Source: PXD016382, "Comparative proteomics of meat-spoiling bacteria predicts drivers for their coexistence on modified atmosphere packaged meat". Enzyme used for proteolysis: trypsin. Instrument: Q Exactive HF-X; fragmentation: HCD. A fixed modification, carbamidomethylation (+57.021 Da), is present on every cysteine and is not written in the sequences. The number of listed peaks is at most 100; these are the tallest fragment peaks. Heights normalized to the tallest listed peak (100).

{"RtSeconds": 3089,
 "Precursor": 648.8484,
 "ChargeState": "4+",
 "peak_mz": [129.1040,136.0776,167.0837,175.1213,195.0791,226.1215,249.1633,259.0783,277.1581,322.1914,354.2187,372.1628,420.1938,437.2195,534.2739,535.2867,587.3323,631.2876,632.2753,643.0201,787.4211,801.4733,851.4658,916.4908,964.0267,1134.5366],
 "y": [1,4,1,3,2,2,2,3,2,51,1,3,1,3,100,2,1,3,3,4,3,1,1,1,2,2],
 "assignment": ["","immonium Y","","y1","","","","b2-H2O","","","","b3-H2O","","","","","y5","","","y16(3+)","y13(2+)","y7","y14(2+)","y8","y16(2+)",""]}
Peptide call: EM[+15.9949]LYIPQKPYLFHDTLANNIR (confidence 90%)
PTMs: oxidation on M2 | Molecular formula: C119H182N30O33S | Precursor error: +16.9 ppm | Share of listed intensity explained: 12% | Bond coverage: 7 of 20 | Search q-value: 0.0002 | Protein: Thiol reductant ABC exporter subunit CydD (cydD, A0AAW9JNL5) | Position in protein: 412-432 | Species: Carnobacterium maltaromaticum | Neutral mass: 2591.364 Da | Stretches of unproven order: E1-I5, P6-Q7, P9-H13, T15-L16, A17-I20